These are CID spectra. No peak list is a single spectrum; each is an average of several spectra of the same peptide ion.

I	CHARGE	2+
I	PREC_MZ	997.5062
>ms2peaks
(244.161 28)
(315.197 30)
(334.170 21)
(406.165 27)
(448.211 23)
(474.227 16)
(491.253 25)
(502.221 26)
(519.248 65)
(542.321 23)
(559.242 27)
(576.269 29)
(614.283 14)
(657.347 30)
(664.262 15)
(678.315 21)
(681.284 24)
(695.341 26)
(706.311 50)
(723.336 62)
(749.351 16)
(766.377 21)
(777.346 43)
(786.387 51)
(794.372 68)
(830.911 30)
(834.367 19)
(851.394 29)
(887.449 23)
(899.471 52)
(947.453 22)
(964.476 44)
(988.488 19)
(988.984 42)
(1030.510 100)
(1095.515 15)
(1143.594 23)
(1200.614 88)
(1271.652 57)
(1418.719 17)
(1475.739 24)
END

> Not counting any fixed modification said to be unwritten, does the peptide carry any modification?
No modifications to list.

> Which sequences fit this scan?
GYINAGFAGIMLEDQVAPK
Confidence: 0.99

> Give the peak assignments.
1030.510 y9 | 1200.614 y11 | 794.372 b8 | 519.248 b5 | 723.336 b7 | 1271.652 y12 | 899.471 y8 | 786.387 y7 | 706.311 b7-NH3 | 964.476 b10 | 777.346 b8-NH3 | 988.984 prec-NH3 2+ | 315.197 y3 | 657.347 y6 | 830.911 y16 2+ | 576.269 b6 | 851.394 b9 | 244.161 y2 | 559.242 b6-NH3 | 695.341 a7 | 502.221 b5-NH3 | 491.253 a5 | 1475.739 y14 | 542.321 y5 | 448.211 b4 | 1143.594 y10 | 887.449 y17 2+ | 947.453 b10-NH3 | 334.170 b3 | 766.377 a8 | 988.488 prec-H2O 2+ | 834.367 b9-NH3 | 1418.719 y13 | 1095.515 b11

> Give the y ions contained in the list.
y2, y3, y5, y6, y7, y8, y9, y10, y11, y12, y13, y14, y16 and y17.

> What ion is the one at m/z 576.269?
For m/z 576.269, the assignment is b6: the first 6 residues (GYINAG), charge 1+.

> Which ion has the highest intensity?
Peak m/z 1030.510 -> y9: the last 9 residues (MLEDQVAPK), charge 1+.